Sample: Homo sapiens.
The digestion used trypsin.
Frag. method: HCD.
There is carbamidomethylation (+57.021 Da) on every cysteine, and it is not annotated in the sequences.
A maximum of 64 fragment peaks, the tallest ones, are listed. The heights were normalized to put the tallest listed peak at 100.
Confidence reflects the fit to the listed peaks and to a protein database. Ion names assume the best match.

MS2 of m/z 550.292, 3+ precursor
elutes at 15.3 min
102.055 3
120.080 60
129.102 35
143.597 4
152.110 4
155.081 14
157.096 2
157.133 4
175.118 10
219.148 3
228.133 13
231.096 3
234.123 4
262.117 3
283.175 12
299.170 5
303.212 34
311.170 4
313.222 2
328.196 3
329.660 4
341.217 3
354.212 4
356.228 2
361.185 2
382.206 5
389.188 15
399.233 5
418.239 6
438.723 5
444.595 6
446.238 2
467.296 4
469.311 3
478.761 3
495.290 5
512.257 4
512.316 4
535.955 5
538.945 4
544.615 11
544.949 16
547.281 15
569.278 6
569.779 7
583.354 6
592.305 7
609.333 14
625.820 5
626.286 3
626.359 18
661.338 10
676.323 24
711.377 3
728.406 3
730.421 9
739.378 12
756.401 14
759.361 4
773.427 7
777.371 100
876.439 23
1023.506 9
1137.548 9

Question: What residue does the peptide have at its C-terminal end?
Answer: Arginine, R.

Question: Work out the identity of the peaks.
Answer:
175.12 y1 +R
303.21 y2 +K
152.11 y2++
418.24 y3 +D
547.28 y4 +E
676.32 y5 +E
777.37 y6 +T
389.19 y6++
876.44 y7 +V
438.72 y7++
1023.51 y8 +F
512.26 y8++
1137.55 y9 +N
569.28 y9++
625.82 y10++ +I
661.34 y11++ +A
739.38 y13++ +GV
328.20 b3 +[+43.0058]-KGV
399.23 b4 +A
512.32 b5 +I
626.36 b6 +N
773.43 b7 +F
143.60 y2-NH3++
329.66 y5-H2O++
759.36 y6-H2O
311.17 b3-NH3
382.21 b4-NH3
495.29 b5-NH3
609.33 b6-NH3
756.40 b7-NH3
478.76 b9-NH3++
544.62 prec-NH3+++
129.10 int(GV-CO)
157.10 int(GV)
228.13 int(IN)
231.10 int(TE)
234.12 int(NF-CO)
262.12 int(NF)
299.17 int(AIN)
341.22 int(GVAI)
361.19 int(NFV)
446.24 int(AINF)
102.06 Imm-E
120.08 Imm-F
544.95 prec-NH3+++ isotope
569.78 y9++ isotope

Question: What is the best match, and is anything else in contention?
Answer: [+43.0058]-KGVAINFVTEEDKR
Probability: 99%

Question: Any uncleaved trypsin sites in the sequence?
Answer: The peptide has 2, after K1 and K13.

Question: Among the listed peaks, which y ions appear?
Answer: y1, y2, y3, y4, y5, y6, y7, y8, y9, y10, y11 and y13.

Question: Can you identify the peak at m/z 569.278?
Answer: For m/z 569.278, the assignment is y9++: the last 9 residues (NFVTEEDKR), charge 2+.

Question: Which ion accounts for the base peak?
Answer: Assignment for m/z 777.371: y6, i.e. the last 6 residues (TEEDKR), charge 1+.